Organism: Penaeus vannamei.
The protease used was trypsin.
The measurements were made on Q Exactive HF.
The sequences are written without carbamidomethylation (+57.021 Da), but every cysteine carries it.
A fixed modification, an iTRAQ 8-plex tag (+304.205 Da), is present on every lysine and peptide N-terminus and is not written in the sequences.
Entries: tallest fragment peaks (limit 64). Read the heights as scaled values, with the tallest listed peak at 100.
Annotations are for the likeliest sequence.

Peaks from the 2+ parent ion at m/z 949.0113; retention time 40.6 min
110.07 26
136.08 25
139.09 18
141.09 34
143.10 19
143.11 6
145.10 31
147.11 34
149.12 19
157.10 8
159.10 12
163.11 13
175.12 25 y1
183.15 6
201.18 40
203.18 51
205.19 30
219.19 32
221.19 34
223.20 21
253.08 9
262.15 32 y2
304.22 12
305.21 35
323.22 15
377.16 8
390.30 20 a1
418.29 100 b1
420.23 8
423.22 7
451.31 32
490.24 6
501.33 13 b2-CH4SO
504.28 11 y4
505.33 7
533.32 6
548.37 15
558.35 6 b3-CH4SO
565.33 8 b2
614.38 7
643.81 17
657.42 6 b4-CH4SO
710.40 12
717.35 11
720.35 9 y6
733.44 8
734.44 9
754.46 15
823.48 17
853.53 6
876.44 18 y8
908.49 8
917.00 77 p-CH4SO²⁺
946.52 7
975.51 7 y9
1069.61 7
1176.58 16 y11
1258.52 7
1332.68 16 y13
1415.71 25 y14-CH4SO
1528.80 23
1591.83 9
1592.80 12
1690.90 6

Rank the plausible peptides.
1) LM[Oxidation]GVSNVGVSEIESR: fairly high

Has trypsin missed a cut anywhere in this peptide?
None were missed.

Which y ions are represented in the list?
y1, y2, y4, y6, y8, y9, y11 and y13.

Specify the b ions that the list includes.
b1 and b2.

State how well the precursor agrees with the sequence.
Using the theoretical m/z of 949.0037, one obtains an error of +8.0 ppm.